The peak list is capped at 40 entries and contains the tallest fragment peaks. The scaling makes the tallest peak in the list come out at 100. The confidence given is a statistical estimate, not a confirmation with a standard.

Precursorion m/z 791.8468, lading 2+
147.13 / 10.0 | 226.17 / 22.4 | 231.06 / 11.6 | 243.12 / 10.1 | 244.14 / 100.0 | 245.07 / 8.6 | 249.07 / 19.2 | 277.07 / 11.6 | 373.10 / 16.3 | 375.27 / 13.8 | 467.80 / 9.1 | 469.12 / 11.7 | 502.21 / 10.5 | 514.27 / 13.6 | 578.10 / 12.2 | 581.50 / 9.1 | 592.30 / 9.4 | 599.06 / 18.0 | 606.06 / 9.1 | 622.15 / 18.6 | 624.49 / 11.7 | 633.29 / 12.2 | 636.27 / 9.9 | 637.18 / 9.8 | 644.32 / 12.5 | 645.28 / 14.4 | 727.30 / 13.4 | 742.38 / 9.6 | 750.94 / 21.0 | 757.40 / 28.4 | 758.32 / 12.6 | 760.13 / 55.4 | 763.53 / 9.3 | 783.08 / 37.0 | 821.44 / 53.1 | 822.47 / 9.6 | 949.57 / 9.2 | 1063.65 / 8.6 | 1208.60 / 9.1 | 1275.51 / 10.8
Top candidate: EFNENKPSM[Oxidation]DMPK (99%)
Mods: oxidation on M9
Calculated mass: 1581.6803 Da
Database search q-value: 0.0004
Taxon: Ruminiclostridium cellulolyticum
Precursor neutral mass: 1581.679 Da
Residues whose order the peaks leave open: N3-E4, P7-D10
Matched peaks: y(1) at 147.13, y(2)-H2O at 226.17, y(2) at 244.14, a(2) at 249.07, b(2) at 277.07, b(3)-H2O at 373.10, y(3) at 375.27, b(4)-H2O at 502.21, y(12)^2 at 727.30, precursor-H2O^2 at 783.08, y(7) at 821.44, y(7) isotope at 822.47, y(8) at 949.57, y(9) at 1063.65, b(10) at 1208.60

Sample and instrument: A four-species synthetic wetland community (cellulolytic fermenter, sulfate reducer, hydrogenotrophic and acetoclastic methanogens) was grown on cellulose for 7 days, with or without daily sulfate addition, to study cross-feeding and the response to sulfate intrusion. Experimental condition: organism: Ruminiclostridium cellulolyticum + Desulfovibrio vulgaris + Methanospirillum hungatei + Methanosaeta concilii; strain: H10 + Hildenborough + JF-1 + GP6; material: cells (quad-culture cell pellet); medium: modified VM medium with 10 g/L cellulose. Proteins were proteolysed with trypsin. Run on LTQ Orbitrap Elite, fragmented with HCD. Fragments were measured at unit resolution, so match them within 0.5 m/z.